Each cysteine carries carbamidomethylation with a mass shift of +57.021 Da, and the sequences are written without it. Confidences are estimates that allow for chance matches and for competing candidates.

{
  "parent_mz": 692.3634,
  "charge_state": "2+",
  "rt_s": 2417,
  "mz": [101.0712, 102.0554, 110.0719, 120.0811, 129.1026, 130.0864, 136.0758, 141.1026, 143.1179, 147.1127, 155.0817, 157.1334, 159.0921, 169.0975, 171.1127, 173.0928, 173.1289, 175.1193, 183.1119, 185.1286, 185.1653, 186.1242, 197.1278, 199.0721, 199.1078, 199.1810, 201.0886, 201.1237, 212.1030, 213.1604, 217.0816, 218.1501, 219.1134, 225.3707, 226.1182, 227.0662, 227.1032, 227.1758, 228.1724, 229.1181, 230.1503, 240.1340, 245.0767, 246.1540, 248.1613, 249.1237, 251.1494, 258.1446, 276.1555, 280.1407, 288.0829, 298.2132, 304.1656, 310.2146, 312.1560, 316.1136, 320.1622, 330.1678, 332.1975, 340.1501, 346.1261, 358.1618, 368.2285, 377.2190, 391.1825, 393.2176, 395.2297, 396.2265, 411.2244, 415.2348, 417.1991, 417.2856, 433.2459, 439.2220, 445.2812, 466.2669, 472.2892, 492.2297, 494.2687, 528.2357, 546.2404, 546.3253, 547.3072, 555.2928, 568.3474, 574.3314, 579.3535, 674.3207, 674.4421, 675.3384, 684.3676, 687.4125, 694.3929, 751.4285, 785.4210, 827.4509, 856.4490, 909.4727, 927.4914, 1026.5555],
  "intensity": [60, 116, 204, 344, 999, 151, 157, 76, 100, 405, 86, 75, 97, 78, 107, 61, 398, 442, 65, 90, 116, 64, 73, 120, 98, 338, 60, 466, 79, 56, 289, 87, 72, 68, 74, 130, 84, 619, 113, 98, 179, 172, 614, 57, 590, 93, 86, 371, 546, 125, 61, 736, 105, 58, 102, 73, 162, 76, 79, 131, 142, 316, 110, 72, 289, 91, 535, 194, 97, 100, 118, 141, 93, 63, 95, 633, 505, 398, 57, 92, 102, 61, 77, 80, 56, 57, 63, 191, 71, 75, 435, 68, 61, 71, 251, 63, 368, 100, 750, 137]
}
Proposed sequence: EDLVAATPDSPLR
Chance of being right: 0.99
Calculated monoisotopic mass: 1382.7042 Da; Precursor error: +5.8 ppm; Intensity explained: 26%; From protein: NAD-dependent malic enzyme (OGH68_13455, A0ABY6I8T8); Measured neutral mass: 1382.712 Da
Annotated peaks:
* 102.06 = a1
* 175.12 = y1
* 217.08 = a2
* 227.07 = b2-H2O
* 245.08 = b2
* 330.17 = a3
* 340.15 = b3-H2O
* 358.16 = b3
* 368.23 = y3-NH3
* 393.22 = y7++
* 439.22 = b4-H2O
* 472.29 = y4
* 684.37 = y6
* 785.42 = y7
* 856.45 = y8
* 909.47 = y9-H2O
* 927.49 = y9
* 1026.56 = y10

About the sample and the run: Origin (species): Streptomyces peucetius subsp. caesius. The protein sample was treated with trypsin for digestion. Recorded with HCD fragmentation (instrument: Q Exactive HF).